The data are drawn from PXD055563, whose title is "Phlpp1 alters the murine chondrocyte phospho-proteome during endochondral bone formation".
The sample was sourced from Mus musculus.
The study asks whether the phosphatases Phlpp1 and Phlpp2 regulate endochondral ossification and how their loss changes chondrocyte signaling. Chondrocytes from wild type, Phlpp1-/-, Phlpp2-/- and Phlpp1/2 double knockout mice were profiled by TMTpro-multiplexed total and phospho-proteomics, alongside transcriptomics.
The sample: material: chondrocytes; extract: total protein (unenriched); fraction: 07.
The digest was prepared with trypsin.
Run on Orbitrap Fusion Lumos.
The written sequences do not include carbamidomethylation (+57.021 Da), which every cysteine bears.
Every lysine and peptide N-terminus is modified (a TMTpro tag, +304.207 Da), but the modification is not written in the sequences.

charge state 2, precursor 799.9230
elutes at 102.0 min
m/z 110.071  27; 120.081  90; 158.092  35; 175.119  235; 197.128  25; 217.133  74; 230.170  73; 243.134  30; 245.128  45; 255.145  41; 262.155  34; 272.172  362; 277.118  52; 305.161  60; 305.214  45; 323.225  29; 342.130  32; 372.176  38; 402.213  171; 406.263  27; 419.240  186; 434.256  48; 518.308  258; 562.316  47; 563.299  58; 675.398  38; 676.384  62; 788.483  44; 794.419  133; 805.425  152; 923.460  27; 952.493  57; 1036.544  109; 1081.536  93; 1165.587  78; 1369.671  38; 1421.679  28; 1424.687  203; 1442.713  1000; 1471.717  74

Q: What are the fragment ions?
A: y1 = 175.119, y3 = 419.240, y4 = 518.308, y6 = 794.419, y7 = 923.460, y8 = 1036.544, y9 = 1165.587, b1 = 434.256, b2 = 563.299, b3 = 676.384, b4 = 805.425, b5 = 952.493, b6 = 1081.536, y1-NH3 = 158.092, y2-NH3 = 305.161, y3-NH3 = 402.213, a1 = 406.263, internal VP = 197.128, internal PF-CO = 217.133, internal EL = 243.134, internal PF = 245.128, internal EF = 277.118, internal ELE = 372.176, Imm-F = 120.081, whole tag = 305.214

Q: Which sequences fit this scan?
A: EELEFEVPFR (confidence 99%)

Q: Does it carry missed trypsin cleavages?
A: It has none.

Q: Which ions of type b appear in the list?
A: b1, b2, b3, b4, b5 and b6.

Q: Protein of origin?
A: FACT complex subunit SPT16 (Supt16h, Q920B9), residues 793 to 802 (not unique: other genes encoding it, 1).

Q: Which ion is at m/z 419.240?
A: m/z 419.240: y3, the last 3 residues (PFR), charge 1+.